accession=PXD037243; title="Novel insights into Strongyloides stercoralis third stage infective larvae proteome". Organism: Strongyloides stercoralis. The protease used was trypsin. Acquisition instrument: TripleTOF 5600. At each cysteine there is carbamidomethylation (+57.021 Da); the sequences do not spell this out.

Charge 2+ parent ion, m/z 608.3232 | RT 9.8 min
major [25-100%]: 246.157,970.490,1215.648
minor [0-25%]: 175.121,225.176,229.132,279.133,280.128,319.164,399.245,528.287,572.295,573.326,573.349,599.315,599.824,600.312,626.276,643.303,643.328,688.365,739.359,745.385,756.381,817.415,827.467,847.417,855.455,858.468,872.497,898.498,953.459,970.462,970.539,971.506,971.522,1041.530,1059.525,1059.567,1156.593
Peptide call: RLEEDLVDAR (99%)
Chemical formula: C50H86N16O19; Monoisotopic mass: 1214.6255 Da; Precursor mass error: +5.2 ppm; Cleavages seen: 8 of 9; From protein: Major antigen (A0A0K0ES28); Position in protein: 1358-1367; Neutral mass: 1214.632 Da; Residues the ladder does not order: L2-E3
Labelled peaks: {"970.490": "b8", "246.157": "y2", "643.303": "b5", "953.459": "b8-17", "626.276": "b5-17", "756.381": "b6", "229.132": "y2-17", "573.326": "y5", "1059.525": "y9", "739.359": "b6-17", "827.467": "a7", "855.455": "b7", "175.121": "y1", "1041.530": "b9", "817.415": "y7", "528.287": "b4", "599.315": "prec-18^2+", "688.365": "y6"}